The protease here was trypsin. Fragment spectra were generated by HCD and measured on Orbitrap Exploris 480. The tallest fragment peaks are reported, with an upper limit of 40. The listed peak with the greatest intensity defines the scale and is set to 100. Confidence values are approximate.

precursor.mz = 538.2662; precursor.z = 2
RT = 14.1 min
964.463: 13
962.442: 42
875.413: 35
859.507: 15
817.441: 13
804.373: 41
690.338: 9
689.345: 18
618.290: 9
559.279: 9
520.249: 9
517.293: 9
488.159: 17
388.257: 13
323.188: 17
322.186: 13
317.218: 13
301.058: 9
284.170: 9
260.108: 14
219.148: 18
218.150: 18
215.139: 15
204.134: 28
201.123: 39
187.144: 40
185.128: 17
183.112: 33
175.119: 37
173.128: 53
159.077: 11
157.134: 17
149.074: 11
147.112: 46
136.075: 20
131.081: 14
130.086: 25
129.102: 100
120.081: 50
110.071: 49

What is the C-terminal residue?
The residue is lysine (K).

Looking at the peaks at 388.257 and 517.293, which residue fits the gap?
Subtraction gives 129.036, which matches the residue mass of glutamate (E) (129.043).

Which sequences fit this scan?
ISAN[Deamidated]GDEAIGK - 99%

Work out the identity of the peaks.
129.102 (y1-H2O+); 130.086 (y1-NH3+); 131.081 (internal-SA-CO); 147.112 (y1+); 157.134 (internal-AI-CO); 159.077 (internal-SA); 173.128 (a2+); 183.112 (b2-H2O+); 185.128 (internal-AI); 201.123 (b2+); 204.134 (y2+); 317.218 (y3+); 388.257 (y4+); 517.293 (y5+); 689.345 (y7+); 804.373 (y8+); 875.413 (y9+); 962.442 (y10+)

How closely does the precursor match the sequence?
The expected m/z is 538.2669, making the error -1.4 ppm.

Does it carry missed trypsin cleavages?
Count: 0.